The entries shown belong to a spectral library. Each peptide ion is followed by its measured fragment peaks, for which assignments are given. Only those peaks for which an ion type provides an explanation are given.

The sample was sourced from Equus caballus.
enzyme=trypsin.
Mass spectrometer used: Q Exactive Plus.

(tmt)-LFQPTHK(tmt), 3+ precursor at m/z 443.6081
(101.071 192) = Q immonium
(110.072 969) = H immonium
(120.081 241) = F immonium
(230.170 999) = intact tag
(257.170 206) = y2++
(315.259 93) = a1
(343.254 354) = b1
(376.275 560) = y1
(462.327 46) = a2
(490.321 280) = b2
(590.390 56) = a3
(601.355 48) = b3-NH3
(614.379 57) = y3
(618.381 230) = b3
(711.432 64) = y4
Probability: 99%

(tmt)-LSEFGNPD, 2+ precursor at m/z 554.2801
(102.055 113) = E immonium
(120.081 419) = F immonium
(213.088 48) = y2-H2O
(230.170 999) = intact tag
(231.097 922) = y2
(315.259 181) = a1
(343.254 335) = b1
(430.286 88) = b2
(531.331 65) = a3
(559.329 249) = b3
(678.405 31) = a4
(706.397 102) = b4
(763.417 268) = b5
(849.462 103) = a6
(877.462 164) = b6
Probability: 98%

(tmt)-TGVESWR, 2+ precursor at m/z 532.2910
(102.055 84) = E immonium
(112.087 63) = R-NH3 immonium
(158.092 121) = y1-NH3
(159.091 402) = W immonium
(175.119 340) = y1
(230.170 999) = intact tag
(303.222 84) = a1
(331.218 112) = b1
(344.172 69) = y2-NH3
(388.238 185) = b2
(448.230 135) = y3
(459.314 116) = a3
(487.306 252) = b3
(588.352 58) = a4
(616.349 244) = b4
(685.373 55) = b5-H2O
(703.381 189) = b5
(733.362 69) = y6
Probability: 98%

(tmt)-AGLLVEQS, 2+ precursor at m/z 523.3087
(101.071 193) = Q immonium
(102.055 309) = E immonium
(106.050 122) = y1
(201.123 106) = int(VE-CO)
(216.098 311) = y2-H2O
(217.082 279) = y2-NH3
(229.118 79) = int(VE)
(230.170 637) = intact tag
(234.108 69) = y2
(240.097 223) = int(EQ-H2O)
(258.108 48) = int(EQ)
(273.212 48) = a1
(301.207 81) = b1
(346.123 36) = y3-NH3
(358.228 198) = b2
(443.317 220) = a3
(471.312 731) = b3
(556.403 131) = a4
(584.396 999) = b4
(655.471 68) = a5
(683.464 356) = b5
(812.507 133) = b6
Probability: 99%